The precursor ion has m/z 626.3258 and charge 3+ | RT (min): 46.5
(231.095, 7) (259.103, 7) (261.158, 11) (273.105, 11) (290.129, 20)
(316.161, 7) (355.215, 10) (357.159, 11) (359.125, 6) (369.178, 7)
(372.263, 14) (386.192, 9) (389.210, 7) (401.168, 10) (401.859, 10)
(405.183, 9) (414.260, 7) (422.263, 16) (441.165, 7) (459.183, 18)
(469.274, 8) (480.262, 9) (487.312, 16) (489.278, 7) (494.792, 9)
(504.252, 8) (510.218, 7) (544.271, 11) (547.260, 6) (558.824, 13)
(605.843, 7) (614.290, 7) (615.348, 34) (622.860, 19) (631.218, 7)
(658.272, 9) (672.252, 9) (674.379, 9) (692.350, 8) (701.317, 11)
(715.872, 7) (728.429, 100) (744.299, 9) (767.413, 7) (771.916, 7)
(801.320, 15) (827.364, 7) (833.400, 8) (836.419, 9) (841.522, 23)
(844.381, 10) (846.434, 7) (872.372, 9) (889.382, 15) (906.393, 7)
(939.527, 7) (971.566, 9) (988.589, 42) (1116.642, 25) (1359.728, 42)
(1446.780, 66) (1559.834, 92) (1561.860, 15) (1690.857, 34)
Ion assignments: y3 +KPK at 372.26; y5 +EN at 615.35; y6 +L at 728.43; y7 +L at 841.52; y8 +F at 988.59; y8 2+ at 494.79; y10 +GA at 1116.64; y10 2+ at 558.82; y12 2+ +GA at 622.86; y13 +D at 1359.73; y14 +S at 1446.78; y15 +L at 1559.83; y16 +M at 1690.86; b9 at 889.38; y4-NH3 at 469.27; y8-NH3 at 971.57; y15-NH3 2+ at 771.92; a2 at 290.13; FL internal at 261.16
What it could be: {"WMLSDGAGAFLLENKPK": "very strong"}
Explained intensity: 59% | Cleavages seen: 11 of 16 | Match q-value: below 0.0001 | Taxon: Flavobacterium johnsoniae | Measured neutral mass: 1875.956 Da

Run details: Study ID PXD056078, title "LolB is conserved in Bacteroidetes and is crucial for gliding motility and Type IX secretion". Species of origin: Flavobacterium johnsoniae. Cleaved with trypsin. Spectrometer: timsTOF Pro.